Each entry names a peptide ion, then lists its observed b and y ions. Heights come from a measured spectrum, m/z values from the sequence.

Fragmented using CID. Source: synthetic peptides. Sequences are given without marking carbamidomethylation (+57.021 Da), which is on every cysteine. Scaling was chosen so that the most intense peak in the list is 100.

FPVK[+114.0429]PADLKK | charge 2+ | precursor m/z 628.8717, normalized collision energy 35
245.128 10 b2
275.208 6 y2
336.208 2 y6²⁺
342.197 3 b5²⁺
344.197 8 b3
388.292 40 y3
457.277 6 y7²⁺
491.771 2 b8²⁺
503.319 5 y4
506.811 17 y8²⁺
555.338 83 y9²⁺
555.819 29 b9²⁺
574.356 3 y5
586.335 65 b4
671.409 100 y6
754.425 5 b6
869.452 68 b7
913.547 41 y7
982.536 42 b8
1012.615 24 y8
1109.668 2 y9
1110.631 25 b9

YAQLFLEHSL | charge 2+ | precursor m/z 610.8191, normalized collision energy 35
219.134 7 y2
235.108 18 b2
299.663 3 y5²⁺
356.193 27 y3
363.166 43 b3
373.198 4 y6²⁺
476.250 43 b4
485.235 98 y4
493.769 47 y8²⁺
501.756 7 b8²⁺
529.287 7 y9²⁺
545.272 79 b9²⁺
598.320 68 y5
623.319 22 b5
736.403 28 b6
745.388 100 y6
858.472 59 y7
865.445 15 b7
986.531 23 y8
1002.504 15 b8
1057.568 3 y9
1089.536 6 b9

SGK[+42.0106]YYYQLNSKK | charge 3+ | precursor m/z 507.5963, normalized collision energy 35
295.187 1 y5²⁺
315.166 22 b3
359.216 1 y6²⁺
362.240 1 y3
402.682 1 b6²⁺
440.748 6 y7²⁺
476.283 8 y4
478.230 7 b4
522.280 13 y8²⁺
589.367 11 y5
603.811 100 y9²⁺
641.293 9 b5
688.864 29 y10²⁺
717.425 19 y6
804.356 3 b6
880.489 3 y7
932.415 2 b7